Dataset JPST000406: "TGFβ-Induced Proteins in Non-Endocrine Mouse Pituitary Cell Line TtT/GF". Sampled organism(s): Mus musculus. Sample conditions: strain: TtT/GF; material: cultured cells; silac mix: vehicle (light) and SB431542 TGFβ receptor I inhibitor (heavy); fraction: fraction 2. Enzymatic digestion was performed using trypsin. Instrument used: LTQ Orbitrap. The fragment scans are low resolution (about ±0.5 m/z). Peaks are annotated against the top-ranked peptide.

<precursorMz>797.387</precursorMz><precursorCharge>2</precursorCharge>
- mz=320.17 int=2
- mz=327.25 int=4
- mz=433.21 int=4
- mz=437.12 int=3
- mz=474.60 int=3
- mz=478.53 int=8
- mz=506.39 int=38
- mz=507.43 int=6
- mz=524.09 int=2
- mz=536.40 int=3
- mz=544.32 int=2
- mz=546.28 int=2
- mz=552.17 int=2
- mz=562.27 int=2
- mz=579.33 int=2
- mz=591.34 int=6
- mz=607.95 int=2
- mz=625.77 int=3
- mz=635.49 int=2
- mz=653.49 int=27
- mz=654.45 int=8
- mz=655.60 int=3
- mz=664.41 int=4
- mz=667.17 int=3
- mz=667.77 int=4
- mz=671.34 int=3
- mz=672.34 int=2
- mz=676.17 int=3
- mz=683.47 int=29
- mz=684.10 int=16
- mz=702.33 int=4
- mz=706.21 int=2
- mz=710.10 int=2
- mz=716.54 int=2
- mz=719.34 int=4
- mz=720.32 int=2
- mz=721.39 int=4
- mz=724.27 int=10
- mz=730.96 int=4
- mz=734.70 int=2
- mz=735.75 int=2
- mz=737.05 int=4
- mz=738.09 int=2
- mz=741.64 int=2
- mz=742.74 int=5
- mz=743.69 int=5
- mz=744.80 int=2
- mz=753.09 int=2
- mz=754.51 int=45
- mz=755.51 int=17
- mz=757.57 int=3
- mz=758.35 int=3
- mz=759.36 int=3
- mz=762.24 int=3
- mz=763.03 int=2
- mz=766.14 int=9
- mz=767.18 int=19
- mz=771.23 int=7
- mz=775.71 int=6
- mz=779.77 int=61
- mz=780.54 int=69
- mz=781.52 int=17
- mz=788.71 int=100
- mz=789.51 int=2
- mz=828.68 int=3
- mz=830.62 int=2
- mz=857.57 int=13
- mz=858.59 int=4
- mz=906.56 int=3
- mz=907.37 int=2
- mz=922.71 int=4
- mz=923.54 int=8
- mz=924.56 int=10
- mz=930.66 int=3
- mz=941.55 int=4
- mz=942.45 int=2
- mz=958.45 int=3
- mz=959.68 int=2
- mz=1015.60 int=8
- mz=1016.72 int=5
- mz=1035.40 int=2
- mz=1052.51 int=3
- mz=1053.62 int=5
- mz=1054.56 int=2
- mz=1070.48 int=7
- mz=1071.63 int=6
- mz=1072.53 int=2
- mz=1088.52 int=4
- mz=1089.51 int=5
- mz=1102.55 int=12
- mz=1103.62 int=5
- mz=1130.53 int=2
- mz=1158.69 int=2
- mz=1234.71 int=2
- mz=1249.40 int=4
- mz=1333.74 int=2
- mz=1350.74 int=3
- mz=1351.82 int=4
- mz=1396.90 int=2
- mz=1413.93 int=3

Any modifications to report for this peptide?
Yes, the peptide is modified: a heavy SILAC label on R14.

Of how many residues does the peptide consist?
Its length is 14 residues.

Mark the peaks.
506.39,y4
653.49,y5 +F
857.57,y7 +GF
1015.60,y9 +GT
1102.55,y10 +S
1350.74,y12 +TF
579.33,b5
1088.52,b10
1333.74,y12-NH3
327.25,b3-H2O
562.27,b5-NH3
719.34,b7-H2O
923.54,b9-H2O
924.56,b9-NH3
1070.48,b10-H2O
788.71,p-H2O 2+
507.43,y4 13C
654.45,y5 13C
858.59,y7 13C
1016.72,y9 13C
1103.62,y10 13C

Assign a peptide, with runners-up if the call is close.
#1 QDTFSGTGFFPLDR[Label:13C(6)] - 0.99

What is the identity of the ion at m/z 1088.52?
m/z 1088.52: b10, the first 10 residues (QDTFSGTGFF), charge 1+.

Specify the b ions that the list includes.
b5 and b10.

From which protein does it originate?
Ubiquitin carboxyl-terminal hydrolase 15 (Usp15, Q8R5H1), residues 933 to 946.

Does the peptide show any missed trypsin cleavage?
Missed cleavages: none.